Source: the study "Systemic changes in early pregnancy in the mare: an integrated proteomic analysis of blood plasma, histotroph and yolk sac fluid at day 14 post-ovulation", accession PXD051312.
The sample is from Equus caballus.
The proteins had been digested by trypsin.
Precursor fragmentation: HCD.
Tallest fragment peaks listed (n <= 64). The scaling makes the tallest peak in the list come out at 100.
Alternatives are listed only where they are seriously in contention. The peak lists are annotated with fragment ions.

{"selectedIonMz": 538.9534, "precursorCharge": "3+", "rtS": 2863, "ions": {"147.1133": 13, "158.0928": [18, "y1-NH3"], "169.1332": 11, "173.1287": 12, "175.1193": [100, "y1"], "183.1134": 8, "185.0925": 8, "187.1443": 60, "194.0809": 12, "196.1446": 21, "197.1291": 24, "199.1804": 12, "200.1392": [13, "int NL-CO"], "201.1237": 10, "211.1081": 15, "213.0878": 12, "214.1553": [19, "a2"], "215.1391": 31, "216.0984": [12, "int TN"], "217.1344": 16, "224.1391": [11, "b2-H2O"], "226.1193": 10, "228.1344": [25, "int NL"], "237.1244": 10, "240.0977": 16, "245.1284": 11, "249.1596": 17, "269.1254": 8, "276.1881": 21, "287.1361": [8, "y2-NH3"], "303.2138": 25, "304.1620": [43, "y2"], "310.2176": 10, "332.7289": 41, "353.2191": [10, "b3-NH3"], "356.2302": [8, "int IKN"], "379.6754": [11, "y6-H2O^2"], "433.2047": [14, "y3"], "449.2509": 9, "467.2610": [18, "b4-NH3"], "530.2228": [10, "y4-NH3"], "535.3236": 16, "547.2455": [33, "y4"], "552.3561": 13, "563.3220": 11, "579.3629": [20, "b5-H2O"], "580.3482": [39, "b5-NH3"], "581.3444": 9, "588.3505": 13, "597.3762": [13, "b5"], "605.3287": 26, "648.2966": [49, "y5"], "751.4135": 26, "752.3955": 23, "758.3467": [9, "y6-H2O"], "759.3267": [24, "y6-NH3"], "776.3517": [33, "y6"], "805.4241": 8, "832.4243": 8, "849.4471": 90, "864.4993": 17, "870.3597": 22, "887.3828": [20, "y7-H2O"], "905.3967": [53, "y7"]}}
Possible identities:
1) QIKNLIEQTNEER: 99%
Chemical formula: C67H115N21O25
Intensity explained: 46%
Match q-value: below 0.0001
Protein match: Clusterin (CLU, Q29482)
Species: Equus caballus
Neutral mass: 1613.838 Da
Order not shown by the fragments: Q1-L5